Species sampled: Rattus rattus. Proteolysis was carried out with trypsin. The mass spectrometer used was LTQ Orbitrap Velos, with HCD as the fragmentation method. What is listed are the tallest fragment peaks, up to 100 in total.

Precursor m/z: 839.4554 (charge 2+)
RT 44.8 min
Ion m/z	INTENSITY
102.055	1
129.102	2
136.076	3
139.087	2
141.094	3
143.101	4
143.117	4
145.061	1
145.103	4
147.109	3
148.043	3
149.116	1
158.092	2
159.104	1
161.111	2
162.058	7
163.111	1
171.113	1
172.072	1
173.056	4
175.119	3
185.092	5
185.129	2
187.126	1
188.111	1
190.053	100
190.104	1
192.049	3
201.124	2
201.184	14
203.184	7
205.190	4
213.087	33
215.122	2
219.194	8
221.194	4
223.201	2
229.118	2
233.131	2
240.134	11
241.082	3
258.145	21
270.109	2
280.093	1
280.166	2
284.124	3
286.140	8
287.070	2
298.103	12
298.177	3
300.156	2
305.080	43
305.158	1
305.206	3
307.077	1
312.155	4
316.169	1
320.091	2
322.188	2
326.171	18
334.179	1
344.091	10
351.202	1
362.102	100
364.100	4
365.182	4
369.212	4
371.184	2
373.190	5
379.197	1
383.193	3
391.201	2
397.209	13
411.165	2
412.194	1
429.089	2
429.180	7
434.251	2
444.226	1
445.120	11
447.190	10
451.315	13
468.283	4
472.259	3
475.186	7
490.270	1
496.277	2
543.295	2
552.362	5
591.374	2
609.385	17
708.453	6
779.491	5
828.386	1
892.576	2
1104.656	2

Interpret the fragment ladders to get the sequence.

The neutral mass of the precursor (m/z 839.4554, 2+) is 1676.896 Da.

The y series is read from the C-terminus and starts from water plus a proton (19.018):
y1 451.315: +432.297 = K(+304.21)
y2 552.362: +101.047 = T
y3 609.385: +57.023 = G
y4 708.453: +99.068 = V
y5 779.491: +71.038 = A
y6 892.576: +113.085 = L/I
y8 1104.656: +212.080 = a mass that would fit D + P
From the final y ion to the full peptide (MH+): 573.25 = a gap of unknown composition

b series, read from the N-terminus, starting from a proton (1.007):
b1 190.053: +189.046 = M(+15.99) with the terminal +42.01
b2 305.080: +115.027 = D
b3 362.102: +57.022 = G
b4 475.186: +113.084 = L/I

Across the two ladders, b 475.186 to the complement of y 1104.656: 99.07 = V

Putting the steps together: (ac)-M(ox)DGLV<gap 212.080>LAVGTK(itraq8). This is not a full sequence. Each L may be isoleucine.

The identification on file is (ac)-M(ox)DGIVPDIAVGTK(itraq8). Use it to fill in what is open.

212.080 = PD (calculated 212.080)
Calculated mass 1676.896 Da; observed 1676.896 Da.

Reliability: 99%
Labelled peaks: {"y1": 451.315, "y2": 552.362, "y3": 609.385, "y4": 708.453, "y5": 779.491, "y6": 892.576, "y8": 1104.656, "b1": 190.053, "b2": 305.080, "b3": 362.102, "b4": 475.186, "y3-H2O": 591.374, "b2-CH4SO": 241.082, "b2-H2O": 287.070, "b3-CH4SO": 298.103, "b3-H2O": 344.091, "a1": 162.058, "a4": 447.190, "int. GI-CO": 143.117, "int. DG-CO": 145.061, "int. GI": 171.113, "int. DG": 173.056, "int. PD-CO": 185.092, "int. IA": 185.129, "int. DI-CO": 201.124, "int. PD": 213.087, "int. DI": 229.118, "int. VGT-H2O": 240.134, "int. VGT": 258.145, "int. DGI": 286.140, "int. DIA": 300.156, "int. VPD": 312.155, "int. PDI": 326.171, "int. PDIA": 397.209, "int. PDIAV": 496.277}